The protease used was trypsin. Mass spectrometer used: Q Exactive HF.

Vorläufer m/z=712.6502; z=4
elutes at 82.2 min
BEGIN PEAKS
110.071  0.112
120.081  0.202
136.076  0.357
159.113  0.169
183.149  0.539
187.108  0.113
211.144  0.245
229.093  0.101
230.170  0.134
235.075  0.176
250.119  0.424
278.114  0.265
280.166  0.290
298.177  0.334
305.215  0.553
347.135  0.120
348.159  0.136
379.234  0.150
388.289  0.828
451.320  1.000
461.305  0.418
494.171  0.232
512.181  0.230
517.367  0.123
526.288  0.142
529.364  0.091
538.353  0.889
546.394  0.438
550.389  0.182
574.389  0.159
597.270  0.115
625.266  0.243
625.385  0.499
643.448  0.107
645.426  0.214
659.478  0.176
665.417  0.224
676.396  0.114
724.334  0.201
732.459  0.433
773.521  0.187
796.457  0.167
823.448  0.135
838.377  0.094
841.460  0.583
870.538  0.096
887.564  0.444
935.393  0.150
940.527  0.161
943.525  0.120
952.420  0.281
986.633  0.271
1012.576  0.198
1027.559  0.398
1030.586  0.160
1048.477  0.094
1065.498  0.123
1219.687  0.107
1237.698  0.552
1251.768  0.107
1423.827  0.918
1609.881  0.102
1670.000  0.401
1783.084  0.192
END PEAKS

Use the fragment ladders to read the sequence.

Precursor record: m/z 712.6502 | charge 4+ | neutral mass 2846.572 Da.

y series, read from the C-terminus, starting from water plus a proton (19.018):
y1 451.320: +432.302 = K(+304.21)
y2 538.353: +87.033 = S
y3 625.385: +87.032 = S
y5 841.460: +216.075 = a gap that could be D + T, or E + S
y6 940.527: +99.067 = V
y7 1027.559: +87.032 = S
y9 1237.698: +210.139 = a gap that could be L/I + P
y10 1670.000: +432.302 = K(+304.21)
y11 1783.084: +113.084 = L/I
Between the last y ion and the whole peptide (MH+): 1064.49 = a stretch that the mass alone does not identify

Beginning at a proton (1.007), read the b ions from the N-terminus:
b2 278.114: +277.107 = a gap that could be N + Y
b4 512.181: +234.067 = a gap that could be M(+15.99) + S
b5 625.266: +113.085 = L/I
b6 724.334: +99.068 = V
b7 838.377: +114.043 = N
b8 952.420: +114.043 = N
b9 1065.498: +113.078 = L/I

Result: <gap 277.107><gap 234.067>LVNNLLK[+304.2071]<gap 210.139>SV<gap 216.075>SSK[+304.2071], incomplete where a mass is shown. L = Leu or Ile.

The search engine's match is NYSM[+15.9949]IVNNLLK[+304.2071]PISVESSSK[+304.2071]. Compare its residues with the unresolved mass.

277.107 = NY (calculated 277.106)
234.067 = SM[+15.9949] (calculated 234.067)
210.139 = PI (calculated 210.137)
216.075 = ES (calculated 216.075)
Peptide mass: 2846.571 Da (calculated).

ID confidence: 99%
Peak labels: 136.076 [imm. Y], 159.113 [int(SV-CO)], 183.149 [int(PI-CO)], 187.108 [int(SV)], 211.144 [int(PI)], 229.093 [int(NN)], 235.075 [int(SM[+15.9949])], 250.119 [a2], 278.114 [b2], 280.166 [int(PIS-H2O)], 298.177 [int(PIS)], 305.215 [cleaved tag], 347.135 [b3-H2O], 348.159 [int(SM[+15.9949]I)], 451.320 [y1], 494.171 [b4-H2O], 512.181 [b4], 526.288 [int(PISVE)], 538.353 [y2], 546.394 [int(LK[+304.2071])], 597.270 [a5], 625.266 [b5], 625.385 [y3], 643.448 [int(LK[+304.2071]P)], 659.478 [int(LLK[+304.2071])], 724.334 [b6], 773.521 [int(NLLK[+304.2071])], 823.448 [y5-H2O], 838.377 [b7], 841.460 [y5], 935.393 [b8-NH3], 940.527 [y6], 952.420 [b8], 1027.559 [y7], 1048.477 [b9-NH3], 1065.498 [b9], 1219.687 [y9-H2O], 1237.698 [y9], 1670.000 [y10], 1783.084 [y11]